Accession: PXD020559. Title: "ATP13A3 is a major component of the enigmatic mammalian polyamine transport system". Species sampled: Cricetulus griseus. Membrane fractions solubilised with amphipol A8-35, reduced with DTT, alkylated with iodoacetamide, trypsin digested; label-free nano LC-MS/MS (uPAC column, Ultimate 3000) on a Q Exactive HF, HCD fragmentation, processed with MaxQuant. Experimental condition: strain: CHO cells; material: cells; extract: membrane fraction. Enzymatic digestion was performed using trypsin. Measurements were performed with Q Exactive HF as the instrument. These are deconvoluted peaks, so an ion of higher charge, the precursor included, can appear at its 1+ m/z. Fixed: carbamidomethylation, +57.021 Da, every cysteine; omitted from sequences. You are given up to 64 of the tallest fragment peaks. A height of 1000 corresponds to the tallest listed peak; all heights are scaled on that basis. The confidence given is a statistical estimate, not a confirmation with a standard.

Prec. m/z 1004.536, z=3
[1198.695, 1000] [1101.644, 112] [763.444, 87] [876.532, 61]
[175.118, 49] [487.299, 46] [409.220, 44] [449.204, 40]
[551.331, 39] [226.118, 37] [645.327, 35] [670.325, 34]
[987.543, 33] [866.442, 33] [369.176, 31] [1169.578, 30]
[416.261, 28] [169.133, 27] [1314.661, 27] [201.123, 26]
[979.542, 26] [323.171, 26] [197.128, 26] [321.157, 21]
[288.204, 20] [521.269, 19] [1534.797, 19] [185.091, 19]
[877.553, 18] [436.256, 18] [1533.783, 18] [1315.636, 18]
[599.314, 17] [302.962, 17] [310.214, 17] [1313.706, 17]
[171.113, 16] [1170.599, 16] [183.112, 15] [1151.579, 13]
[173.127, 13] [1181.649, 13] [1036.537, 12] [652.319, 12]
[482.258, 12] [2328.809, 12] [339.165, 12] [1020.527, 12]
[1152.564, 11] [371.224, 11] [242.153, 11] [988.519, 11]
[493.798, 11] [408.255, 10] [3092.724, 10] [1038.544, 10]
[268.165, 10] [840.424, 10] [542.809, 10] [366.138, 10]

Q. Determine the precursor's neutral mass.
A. The m/z less the proton mass (1.00728), all multiplied by 3, is 3010.586 Da.

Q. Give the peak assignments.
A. 169.133: internal PV-CO, 171.113: b2, 173.127: internal LS-CO, 175.118: y1, 183.112: internal LS-H2O, 185.091: internal PS, 197.128: internal PV, 201.123: internal LS, 226.118: internal PQ, 288.204: y2, 310.214: internal PVL, 323.171: internal PPQ, 339.165: internal PGPS, 371.224: b4, 416.261: y3, 436.256: internal PPQL, 449.204: internal LGYD, 482.258: b5-H2O, 487.299: y4, 542.809: y9-NH3^2, 551.331: y9^2, 599.314: internal PPQLY, 645.327: internal PVLGYD, 763.444: y6, 876.532: y7, 987.543: y17^2, 1020.527: b11-H2O, 1038.544: b11, 1101.644: y9, 1151.579: b12-H2O, 1169.578: b12, 1181.649: y10-NH3, 1198.695: y10, 1313.706: y11, 1533.783: y13, 1534.797: y13 M+1

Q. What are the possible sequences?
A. {"GLLSEPGPSSLMPVLGYDPPQLYLAQLR": "confident, 99%"}

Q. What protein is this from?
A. Nucleolar protein 6 (Nol6, A0A8C2MS37), residues 1031 to 1058; the same sequence is also encoded elsewhere (other genes: 1).

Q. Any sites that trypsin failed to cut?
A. No, none.

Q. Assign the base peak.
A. The peak at m/z 1198.695 is y10: the last 10 residues (PPQLYLAQLR), charge 1+.

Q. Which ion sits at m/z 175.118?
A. That's y1 at m/z 175.118, in other words the last residue (R), charge 1+.